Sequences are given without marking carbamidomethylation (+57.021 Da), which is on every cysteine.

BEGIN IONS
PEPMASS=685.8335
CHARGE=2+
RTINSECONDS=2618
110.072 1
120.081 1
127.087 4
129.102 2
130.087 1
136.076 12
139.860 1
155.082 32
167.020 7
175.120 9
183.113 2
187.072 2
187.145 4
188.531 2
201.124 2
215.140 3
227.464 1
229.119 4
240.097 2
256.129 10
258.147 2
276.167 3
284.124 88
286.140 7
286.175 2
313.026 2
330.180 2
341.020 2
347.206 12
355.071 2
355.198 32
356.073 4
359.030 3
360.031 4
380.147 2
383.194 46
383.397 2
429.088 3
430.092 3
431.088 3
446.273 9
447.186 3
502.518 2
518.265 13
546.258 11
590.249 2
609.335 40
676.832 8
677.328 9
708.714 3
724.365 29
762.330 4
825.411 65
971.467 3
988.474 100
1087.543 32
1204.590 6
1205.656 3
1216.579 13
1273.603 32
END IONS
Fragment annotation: a2 at 127.087; imm. Y at 136.076; b2 at 155.082; y1 at 175.120; internal GE at 187.072; internal EV-CO at 201.124; internal EV at 229.119; a3 at 256.129; y2 at 276.167; b3 at 284.124; internal GEV at 286.140; y3-NH3 at 330.180; y3 at 347.206; a4 at 355.198; internal YTD at 380.147; b4 at 383.194; y4 at 446.273; a5 at 518.265; b5 at 546.258; y5 at 609.335; prec-H2O²⁺ at 676.832; prec-NH3²⁺ at 677.328; y6 at 724.365; b7 at 762.330; y7 at 825.411; y8 at 988.474; y9 at 1087.543; y10 at 1216.579; y11 at 1273.603
What it could be: {"PGEVYTDYVATR": "firm"}
PTMs: none | Elemental formula: C61H91N15O21 | Monoisotopic mass: 1369.6514 Da | Precursor mass error: +0.8 ppm | Matched intensity: 89% | Bonds covered: 11 of 11 | Species: Homo sapiens | Stretches of unproven order: none

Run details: Origin (species): Homo sapiens. Acquired with HCD fragmentation.